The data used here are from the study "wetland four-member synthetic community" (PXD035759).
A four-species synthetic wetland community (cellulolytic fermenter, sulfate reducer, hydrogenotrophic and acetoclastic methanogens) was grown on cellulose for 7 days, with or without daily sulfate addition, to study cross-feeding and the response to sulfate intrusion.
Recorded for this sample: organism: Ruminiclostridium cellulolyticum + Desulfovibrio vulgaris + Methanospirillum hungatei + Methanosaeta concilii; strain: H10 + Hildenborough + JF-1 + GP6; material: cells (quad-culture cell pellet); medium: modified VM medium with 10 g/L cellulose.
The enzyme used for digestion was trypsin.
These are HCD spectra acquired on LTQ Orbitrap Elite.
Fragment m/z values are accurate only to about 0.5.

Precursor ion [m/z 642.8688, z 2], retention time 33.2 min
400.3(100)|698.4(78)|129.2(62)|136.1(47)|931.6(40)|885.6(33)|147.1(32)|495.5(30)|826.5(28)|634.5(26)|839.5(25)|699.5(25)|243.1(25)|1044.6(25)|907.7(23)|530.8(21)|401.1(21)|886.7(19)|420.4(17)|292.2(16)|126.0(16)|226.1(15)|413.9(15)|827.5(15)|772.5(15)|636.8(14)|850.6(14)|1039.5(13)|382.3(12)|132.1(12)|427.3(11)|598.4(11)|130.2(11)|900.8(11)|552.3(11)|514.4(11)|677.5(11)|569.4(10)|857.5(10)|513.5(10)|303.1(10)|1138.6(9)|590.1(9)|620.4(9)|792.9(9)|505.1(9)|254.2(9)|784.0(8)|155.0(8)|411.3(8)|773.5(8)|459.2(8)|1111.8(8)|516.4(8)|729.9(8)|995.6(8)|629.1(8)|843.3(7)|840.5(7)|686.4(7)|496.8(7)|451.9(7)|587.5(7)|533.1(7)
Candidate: (-17.03)-QLAYKGQIPGVK
Est. probability: 99%
Calculated monoisotopic mass: 1283.7238 Da
Error: -0.6 ppm
Protein match: Small ribosomal subunit protein uS14 (rpsZ, B8I7Z2)
Protein's organism: Ruminiclostridium cellulolyticum
Explained peaks: 400.3 is y4+ | 698.4 is y7+ | 129.2 is y1-H2O+ | 136.1 is immonium Y | 885.6 is b8+ | 147.1 is y1+ | 495.5 is y9++ | 826.5 is y8+ | 699.5 is y7+ M+1 | 530.8 is y10++ | 401.1 is y4+ M+1 | 886.7 is b8+ M+1 | 413.9 is y8++ | 827.5 is y8+ M+1 | 772.5 is b7+ | 1039.5 is b10+ | 382.3 is y4-H2O+ | 569.4 is b5-H2O+ | 857.5 is a8+ | 303.1 is y3+ | 1138.6 is b11+ | 773.5 is b7+ M+1 | 459.2 is b4+ | 587.5 is y11++